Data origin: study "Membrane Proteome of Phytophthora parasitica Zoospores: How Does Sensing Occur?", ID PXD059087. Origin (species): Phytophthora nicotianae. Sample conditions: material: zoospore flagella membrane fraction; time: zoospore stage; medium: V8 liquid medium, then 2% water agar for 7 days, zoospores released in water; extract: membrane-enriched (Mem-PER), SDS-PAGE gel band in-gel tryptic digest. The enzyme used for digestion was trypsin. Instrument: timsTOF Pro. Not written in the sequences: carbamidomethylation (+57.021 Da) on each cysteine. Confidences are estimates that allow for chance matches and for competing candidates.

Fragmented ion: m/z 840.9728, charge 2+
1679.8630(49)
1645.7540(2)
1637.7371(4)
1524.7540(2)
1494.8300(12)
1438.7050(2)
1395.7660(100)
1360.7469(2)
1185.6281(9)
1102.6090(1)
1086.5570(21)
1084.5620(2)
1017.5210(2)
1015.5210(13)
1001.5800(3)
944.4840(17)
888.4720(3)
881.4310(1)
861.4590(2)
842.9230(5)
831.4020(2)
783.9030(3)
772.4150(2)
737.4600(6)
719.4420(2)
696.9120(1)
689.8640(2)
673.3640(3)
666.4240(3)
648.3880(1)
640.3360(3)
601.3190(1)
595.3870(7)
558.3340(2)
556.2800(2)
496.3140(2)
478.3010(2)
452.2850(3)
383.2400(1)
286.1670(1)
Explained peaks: 558.3340 = y5, 673.3640 = y6, 944.4840 = y9, 1015.5210 = y10, 1086.5570 = y11, 1185.6281 = y12, 1395.7660 = y14, 1494.8300 = y15, 496.3140 = b5, 595.3870 = b6, 666.4240 = b7, 737.4600 = b8, 689.8640 = y14-NH3++, 478.3010 = b5-H2O, 719.4420 = b8-H2O, 1360.7469 = b15-H2O
Putative IDs: {"SVVPLVAAGDVDGVVQR": "99%"}
Intensity explained: 67%
Backbone bonds with an ion: 8 of 16
Stretches of unproven order: S1-V2, P4-L5, G9-V11, G13-R17